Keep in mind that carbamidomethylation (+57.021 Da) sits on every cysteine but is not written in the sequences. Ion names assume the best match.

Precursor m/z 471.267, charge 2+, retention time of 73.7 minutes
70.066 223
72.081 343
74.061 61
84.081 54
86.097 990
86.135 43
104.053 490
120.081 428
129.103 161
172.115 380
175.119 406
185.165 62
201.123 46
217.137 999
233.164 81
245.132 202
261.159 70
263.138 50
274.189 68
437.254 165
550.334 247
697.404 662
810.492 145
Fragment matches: V immonium at 72.08, L/I immonium at 86.10, M immonium at 104.05, F immonium at 120.08, y1 at 175.12, a2 at 217.14, int. LF-CO at 233.16, b2 at 245.13, int. LF at 261.16, int. YV at 263.14, y2 at 274.19, y3 at 437.25, y4 at 550.33, y5 at 697.40, y6 at 810.49
Assignment: MLFLYVR - 99%
Elemental formula: C46H72N10O9S; Calculated mass: 940.5204 Da; Intensity explained: 84%; Bond coverage: 6 of 6; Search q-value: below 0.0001; Measured neutral mass: 940.519 Da; Order not fixed by the main ion series: none

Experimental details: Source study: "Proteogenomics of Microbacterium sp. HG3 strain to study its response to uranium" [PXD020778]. Sample from Microbacterium sp. Proteins were cut into peptides with trypsin. Instrument | Q Exactive HF.